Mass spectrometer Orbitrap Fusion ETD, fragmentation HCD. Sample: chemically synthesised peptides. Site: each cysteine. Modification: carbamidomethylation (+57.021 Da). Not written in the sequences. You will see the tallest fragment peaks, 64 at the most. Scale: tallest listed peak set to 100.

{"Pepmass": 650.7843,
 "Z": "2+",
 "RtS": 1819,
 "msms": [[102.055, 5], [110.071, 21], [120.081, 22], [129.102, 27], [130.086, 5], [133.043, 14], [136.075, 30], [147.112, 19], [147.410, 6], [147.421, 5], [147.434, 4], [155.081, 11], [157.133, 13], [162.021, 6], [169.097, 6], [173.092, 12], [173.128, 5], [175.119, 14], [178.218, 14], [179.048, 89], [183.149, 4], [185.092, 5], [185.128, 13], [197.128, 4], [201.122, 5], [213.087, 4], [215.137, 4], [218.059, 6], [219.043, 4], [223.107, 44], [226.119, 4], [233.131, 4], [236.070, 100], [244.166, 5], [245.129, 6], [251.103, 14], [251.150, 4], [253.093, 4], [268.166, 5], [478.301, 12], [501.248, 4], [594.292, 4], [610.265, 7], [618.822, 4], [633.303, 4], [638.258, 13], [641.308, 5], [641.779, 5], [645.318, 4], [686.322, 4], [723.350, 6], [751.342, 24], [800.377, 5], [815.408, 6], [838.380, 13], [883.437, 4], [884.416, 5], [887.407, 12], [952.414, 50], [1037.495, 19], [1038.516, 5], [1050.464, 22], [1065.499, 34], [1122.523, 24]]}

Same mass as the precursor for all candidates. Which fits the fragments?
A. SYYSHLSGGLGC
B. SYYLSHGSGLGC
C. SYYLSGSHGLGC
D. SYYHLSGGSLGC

It's A: SYYSHLSGGLGC. b and y ions that find a matching peak: 12 for A, 9 for B, 8 for C and 9 for D.

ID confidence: secure
Annotation:
- imm. H, 110.071
- imm. C(cam), 133.043
- imm. Y, 136.075
- int LS-CO, 173.128
- y1, 179.048
- int LS, 201.122
- y2-H2O, 218.059
- a2, 223.107
- y2, 236.070
- b2, 251.103
- int HL, 251.150
- int YSHL, 501.248
- a5, 610.265
- b5, 638.258
- precursor-H2O^2+, 641.779
- a6, 723.350
- b6, 751.342
- y8, 800.377
- b7, 838.380
- y9, 887.407
- b9, 952.414
- a10, 1037.495
- a10 iso1, 1038.516
- y10, 1050.464
- b10, 1065.499
- b11, 1122.523